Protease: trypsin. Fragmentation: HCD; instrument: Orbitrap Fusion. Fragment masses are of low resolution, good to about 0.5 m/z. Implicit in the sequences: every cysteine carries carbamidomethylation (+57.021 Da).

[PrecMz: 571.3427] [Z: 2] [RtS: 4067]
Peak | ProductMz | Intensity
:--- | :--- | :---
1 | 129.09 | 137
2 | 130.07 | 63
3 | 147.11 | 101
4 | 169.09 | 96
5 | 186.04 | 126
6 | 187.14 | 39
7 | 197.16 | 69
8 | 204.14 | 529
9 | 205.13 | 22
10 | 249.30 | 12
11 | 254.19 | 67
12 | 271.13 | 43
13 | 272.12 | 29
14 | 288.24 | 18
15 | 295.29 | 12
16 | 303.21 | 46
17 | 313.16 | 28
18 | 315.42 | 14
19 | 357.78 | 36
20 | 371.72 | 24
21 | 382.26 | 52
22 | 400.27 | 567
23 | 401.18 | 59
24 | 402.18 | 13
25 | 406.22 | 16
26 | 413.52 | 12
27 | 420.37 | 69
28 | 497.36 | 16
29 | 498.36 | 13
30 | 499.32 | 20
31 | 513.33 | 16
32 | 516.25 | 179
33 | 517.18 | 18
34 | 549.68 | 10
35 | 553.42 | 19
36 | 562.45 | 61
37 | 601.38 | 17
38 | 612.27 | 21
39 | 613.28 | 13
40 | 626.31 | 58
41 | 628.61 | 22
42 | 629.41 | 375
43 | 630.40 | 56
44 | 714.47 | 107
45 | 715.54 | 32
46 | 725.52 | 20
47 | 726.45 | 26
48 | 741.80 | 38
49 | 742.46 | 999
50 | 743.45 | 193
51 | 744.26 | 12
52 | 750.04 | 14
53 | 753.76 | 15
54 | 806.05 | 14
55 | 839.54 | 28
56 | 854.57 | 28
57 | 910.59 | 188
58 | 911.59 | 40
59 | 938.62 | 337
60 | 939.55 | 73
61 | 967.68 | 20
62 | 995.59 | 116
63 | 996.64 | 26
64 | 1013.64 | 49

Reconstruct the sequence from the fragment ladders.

The precursor is at m/z 571.3427, its charge is 2+, and its neutral mass is 1140.671 Da.

In the y series, reading runs from the C-terminus and begins at water plus a proton (19.018):
y1 147.11: +128.09 = K/Q
y2 204.14: +57.03 = G
y3 303.21: +99.07 = V
y4 400.27: +97.06 = P
y6 626.31: +226.04 = a gap that may be E + P, or L/I + L/I (this step gives no order)
y8 854.57: +228.26 = a gap that may be D + L/I, or E + V, or M + P, or N + N (this step gives no order)
MH+ - last y ion: 287.11 = a gap that may be M + R, or T + W (this step gives no order)

b series, reading in from the N-terminus, initial value a proton (1.007):
b 516.25: +515.24 = a gap, not read here
b 629.41: +113.16 = L/I
b 742.46: +113.05 = L/I
b 839.54: +97.08 = P
b 938.62: +99.08 = V
b 995.59: +56.97 = G
Last b ion to whole peptide (MH+, less water): 128.08 = K/Q

Partial sequence: <gap 287.11><gap 228.26>LLPVG(K/Q). Mass does not tell L from I, so L stands for either.

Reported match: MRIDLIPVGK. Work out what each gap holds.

MR weighs 287.142, for the gap of 287.11.
ID weighs 228.111, for the gap of 228.26.
Calculated mass 1140.669 Da; observed 1140.671 Da.

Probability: 99%
Peaks accounted for:
- b(6), 742.46
- y(4), 400.27
- y(2), 204.14
- b(5), 629.41
- b(8), 938.62
- b(6)+i, 743.45
- a(8), 910.59
- b(4), 516.25
- y(1)-H2O, 129.09
- y(2)-H2O, 186.04
- b(9), 995.59
- a(6), 714.47
- y(1), 147.11
- b(8)+i, 939.55
- precursor-H2O^2, 562.45
- y(6), 626.31
- b(5)+i, 630.40
- y(4)-H2O, 382.26
- y(3), 303.21
- b(2)-NH3, 271.13
- y(8), 854.57
- b(7), 839.54
- b(9)+i, 996.64
- b(5)-NH3, 612.27
- a(9), 967.68
- b(4)+i, 517.18